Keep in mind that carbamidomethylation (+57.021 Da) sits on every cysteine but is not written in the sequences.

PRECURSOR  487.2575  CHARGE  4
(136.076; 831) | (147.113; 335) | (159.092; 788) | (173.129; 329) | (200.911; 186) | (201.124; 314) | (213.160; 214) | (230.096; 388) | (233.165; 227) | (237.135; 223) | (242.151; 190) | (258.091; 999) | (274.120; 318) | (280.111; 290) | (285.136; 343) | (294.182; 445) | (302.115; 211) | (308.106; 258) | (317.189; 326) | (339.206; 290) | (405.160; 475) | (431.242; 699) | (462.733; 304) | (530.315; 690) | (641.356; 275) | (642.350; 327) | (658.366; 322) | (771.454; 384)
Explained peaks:
y1 +K: 147.113
y2 +F: 294.182
y3 +H: 431.242
y4 +V: 530.315
y5 +Q: 658.366
y6 +L: 771.454
internal-PCF: 405.160
W immonium: 159.092
Proposed peptide: VPCFLKDWELQVHFK
Estimated confidence: strong
Modified residues: only the fixed ones | Molecular formula: C93H136N22O22S | Monoisotopic mass: 1944.9920 Da | Error: +4.6 ppm | Share of listed intensity explained: 38% | Bonds covered: 6 of 14 | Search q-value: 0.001 | Protein's organism: Mus musculus | Residues whose order the peaks leave open: V1-E9

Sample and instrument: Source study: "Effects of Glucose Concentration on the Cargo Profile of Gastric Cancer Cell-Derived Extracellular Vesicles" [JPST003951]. Sample from Mus musculus. Sample conditions: strain: GAN-KP gastric cancer cells; material: extracellular vesicles from conditioned medium. The digestion used trypsin. The measurements were made on Q Exactive.